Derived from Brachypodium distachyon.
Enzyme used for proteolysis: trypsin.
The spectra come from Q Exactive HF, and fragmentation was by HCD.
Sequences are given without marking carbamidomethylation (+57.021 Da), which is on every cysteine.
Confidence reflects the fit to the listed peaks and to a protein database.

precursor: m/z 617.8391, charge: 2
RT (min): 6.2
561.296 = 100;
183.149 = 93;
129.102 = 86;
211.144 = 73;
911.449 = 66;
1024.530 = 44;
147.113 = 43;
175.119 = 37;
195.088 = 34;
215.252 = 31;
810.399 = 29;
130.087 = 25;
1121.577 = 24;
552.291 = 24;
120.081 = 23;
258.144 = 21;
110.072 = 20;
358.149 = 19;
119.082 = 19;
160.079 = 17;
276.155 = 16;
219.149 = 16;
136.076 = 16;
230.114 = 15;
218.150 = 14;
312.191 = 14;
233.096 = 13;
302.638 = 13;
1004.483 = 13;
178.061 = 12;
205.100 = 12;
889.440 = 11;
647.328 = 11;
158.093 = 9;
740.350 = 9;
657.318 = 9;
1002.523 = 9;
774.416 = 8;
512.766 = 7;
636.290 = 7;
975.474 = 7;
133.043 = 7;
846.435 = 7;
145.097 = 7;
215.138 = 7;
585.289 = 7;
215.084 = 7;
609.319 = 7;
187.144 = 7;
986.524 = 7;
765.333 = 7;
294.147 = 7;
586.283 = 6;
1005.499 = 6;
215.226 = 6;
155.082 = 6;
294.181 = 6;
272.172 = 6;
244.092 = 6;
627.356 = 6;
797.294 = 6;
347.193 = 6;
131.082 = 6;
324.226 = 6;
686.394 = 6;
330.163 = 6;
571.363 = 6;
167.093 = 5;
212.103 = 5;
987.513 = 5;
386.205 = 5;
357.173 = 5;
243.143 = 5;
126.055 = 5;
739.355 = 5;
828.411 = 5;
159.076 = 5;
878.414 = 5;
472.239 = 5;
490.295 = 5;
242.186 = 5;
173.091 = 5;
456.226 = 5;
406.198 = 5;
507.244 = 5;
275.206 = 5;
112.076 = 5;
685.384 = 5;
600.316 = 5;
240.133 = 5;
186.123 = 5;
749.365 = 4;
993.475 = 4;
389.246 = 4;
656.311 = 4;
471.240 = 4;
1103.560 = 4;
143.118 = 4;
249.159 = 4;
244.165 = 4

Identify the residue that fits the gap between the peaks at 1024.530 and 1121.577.
Gap 97.047: proline (P), residue mass 97.053.

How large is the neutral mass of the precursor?
Applying (m/z − 1.00728) × 2 yields 1233.664 Da.

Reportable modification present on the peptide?
No, none.

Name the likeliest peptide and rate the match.
IPLTYNKEEK 99%

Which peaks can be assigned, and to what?
y1 = 147.113, y2 = 276.155, y6 = 810.399, y7 = 911.449, y7^2+ = 456.226, y8 = 1024.530, y8^2+ = 512.766, y9 = 1121.577, y9^2+ = 561.296, b2 = 211.144, b3 = 324.226, y1-H2O = 129.102, y1-NH3 = 130.087, y2-H2O = 258.144, y9-H2O^2+ = 552.291, a2 = 183.149, p-NH3^2+ = 609.319, internal-LT-CO = 187.144, internal-LT = 215.138, internal-NK = 243.143, internal-PLT-H2O = 294.181, internal-PLT = 312.191, immonium Y = 136.076